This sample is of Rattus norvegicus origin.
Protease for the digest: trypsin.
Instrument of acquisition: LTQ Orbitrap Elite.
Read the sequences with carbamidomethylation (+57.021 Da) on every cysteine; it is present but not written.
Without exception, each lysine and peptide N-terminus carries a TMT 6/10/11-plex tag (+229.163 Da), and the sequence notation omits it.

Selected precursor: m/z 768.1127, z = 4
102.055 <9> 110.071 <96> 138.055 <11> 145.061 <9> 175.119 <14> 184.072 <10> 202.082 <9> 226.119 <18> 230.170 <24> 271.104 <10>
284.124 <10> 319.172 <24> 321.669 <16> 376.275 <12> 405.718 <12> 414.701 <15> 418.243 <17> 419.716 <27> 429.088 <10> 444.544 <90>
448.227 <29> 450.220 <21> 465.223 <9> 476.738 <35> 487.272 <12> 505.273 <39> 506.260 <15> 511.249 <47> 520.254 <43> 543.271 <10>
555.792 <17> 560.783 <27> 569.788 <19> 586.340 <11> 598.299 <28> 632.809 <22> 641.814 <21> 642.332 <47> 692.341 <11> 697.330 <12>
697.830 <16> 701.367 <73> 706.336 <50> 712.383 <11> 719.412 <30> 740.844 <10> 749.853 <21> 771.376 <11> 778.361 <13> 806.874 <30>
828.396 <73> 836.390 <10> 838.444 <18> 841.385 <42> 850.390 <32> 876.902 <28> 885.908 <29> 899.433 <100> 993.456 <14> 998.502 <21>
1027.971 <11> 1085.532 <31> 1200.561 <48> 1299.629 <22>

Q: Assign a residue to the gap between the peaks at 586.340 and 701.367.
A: A difference of 115.027 is observed; it matches aspartate (D), residue mass 115.027.

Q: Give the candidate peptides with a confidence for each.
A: TSPADHGGSVGSESGGSAVDSVAGEHSVSGR
Estimated confidence: 0.99
Next best: none close

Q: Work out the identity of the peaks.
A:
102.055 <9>[immonium E] 110.071 <96>[immonium H] 138.055 <11>[n/a] 145.061 <9>[internal GS] 175.119 <14>[y1] 184.072 <10>[internal GGS-18] 202.082 <9>[internal GGS] 226.119 <18>[n/a] 230.170 <24>[intact tag] 271.104 <10>[n/a]
284.124 <10>[internal PAD] 319.172 <24>[y3] 321.669 <16>[y6^2] 376.275 <12>[n/a] 405.718 <12>[n/a] 414.701 <15>[y8^2] 418.243 <17>[n/a] 419.716 <27>[b6^2] 429.088 <10>[n/a] 444.544 <90>[n/a]
448.227 <29>[b7^2] 450.220 <21>[y9^2] 465.223 <9>[n/a] 476.738 <35>[b8^2] 487.272 <12>[n/a] 505.273 <39>[y5] 506.260 <15>[n/a] 511.249 <47>[b9-18^2] 520.254 <43>[b9^2] 543.271 <10>[y11^2]
555.792 <17>[n/a] 560.783 <27>[b10-18^2] 569.788 <19>[b10^2] 586.340 <11>[b4] 598.299 <28>[b11^2] 632.809 <22>[b12-18^2] 641.814 <21>[b12^2] 642.332 <47>[y6] 692.341 <11>[n/a] 697.330 <12>[b13-18^2]
697.830 <16>[b13-18^2 isotope] 701.367 <73>[b5] 706.336 <50>[b13^2] 712.383 <11>[n/a] 719.412 <30>[n/a] 740.844 <10>[b14-18^2] 749.853 <21>[b14^2] 771.376 <11>[y7] 778.361 <13>[b15^2] 806.874 <30>[b16^2]
828.396 <73>[y8] 836.390 <10>[n/a] 838.444 <18>[n/a] 841.385 <42>[b17-18^2] 850.390 <32>[b17^2] 876.902 <28>[b18-18^2] 885.908 <29>[b18^2] 899.433 <100>[y9] 993.456 <14>[n/a] 998.502 <21>[y10]
1027.971 <11>[n/a] 1085.532 <31>[y11] 1200.561 <48>[y12] 1299.629 <22>[y13]